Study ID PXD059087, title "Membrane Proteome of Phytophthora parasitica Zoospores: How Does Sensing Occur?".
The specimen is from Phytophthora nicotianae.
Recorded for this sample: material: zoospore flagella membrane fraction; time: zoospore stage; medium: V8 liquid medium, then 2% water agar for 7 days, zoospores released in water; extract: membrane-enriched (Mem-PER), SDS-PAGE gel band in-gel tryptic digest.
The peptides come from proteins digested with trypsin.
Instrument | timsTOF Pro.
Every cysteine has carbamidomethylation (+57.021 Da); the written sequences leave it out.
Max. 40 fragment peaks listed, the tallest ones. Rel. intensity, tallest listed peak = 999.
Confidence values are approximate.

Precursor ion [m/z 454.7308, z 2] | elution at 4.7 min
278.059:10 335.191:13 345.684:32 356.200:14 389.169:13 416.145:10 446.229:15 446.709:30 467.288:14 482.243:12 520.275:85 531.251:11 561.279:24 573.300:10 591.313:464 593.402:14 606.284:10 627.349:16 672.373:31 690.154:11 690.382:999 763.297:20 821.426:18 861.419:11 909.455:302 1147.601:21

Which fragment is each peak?
- y3 +TSK, 335.191
- y5 +NA, 520.275
- y6 +A, 591.313
- y7 +V, 690.382
- y8 +M, 821.426
- y6-H2O, 573.300
- y7-H2O, 672.373

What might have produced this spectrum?
SMVANATSK
Posterior probability: 99%
Also possible: none found

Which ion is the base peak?
The peak at m/z 690.382 is y7: the last 7 residues (VANATSK), charge 1+.

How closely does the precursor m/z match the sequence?
Referenced to the computed m/z of 454.7289, the error is +4.1 ppm.

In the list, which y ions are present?
y3, y5, y6, y7 and y8.

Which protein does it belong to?
ATP synthase subunit b (AM587_10010701, A0A0W8AZE8), residues 201 to 209; number of other genes with the same peptide: 2.